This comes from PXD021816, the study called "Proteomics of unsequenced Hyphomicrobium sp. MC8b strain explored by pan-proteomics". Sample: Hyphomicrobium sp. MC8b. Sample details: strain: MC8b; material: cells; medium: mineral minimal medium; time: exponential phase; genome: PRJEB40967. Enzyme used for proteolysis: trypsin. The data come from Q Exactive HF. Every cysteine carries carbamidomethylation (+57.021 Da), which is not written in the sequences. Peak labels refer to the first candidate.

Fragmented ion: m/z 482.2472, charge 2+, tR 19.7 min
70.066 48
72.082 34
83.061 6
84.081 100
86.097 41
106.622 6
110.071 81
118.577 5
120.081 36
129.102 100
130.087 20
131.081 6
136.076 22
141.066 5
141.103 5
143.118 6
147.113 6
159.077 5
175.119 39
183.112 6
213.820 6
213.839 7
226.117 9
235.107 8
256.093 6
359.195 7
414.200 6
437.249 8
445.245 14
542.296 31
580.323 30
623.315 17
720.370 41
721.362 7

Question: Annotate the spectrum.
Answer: 175.12 = y1, 437.25 = y3, 623.32 = y5, 720.37 = y6, 226.12 = b2-H2O, 70.07 = imm. P, 72.08 = imm. V, 84.08 = imm. K-NH3, 136.08 = imm. Y

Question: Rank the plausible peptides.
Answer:
1) KDPADYVR [98%]

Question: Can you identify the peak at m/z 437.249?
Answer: The signal at m/z 437.249 is annotated y3: the last 3 residues (YVR), charge 1+.

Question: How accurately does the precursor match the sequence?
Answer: The calculated value is m/z 482.2483, and the resulting error is -2.4 ppm.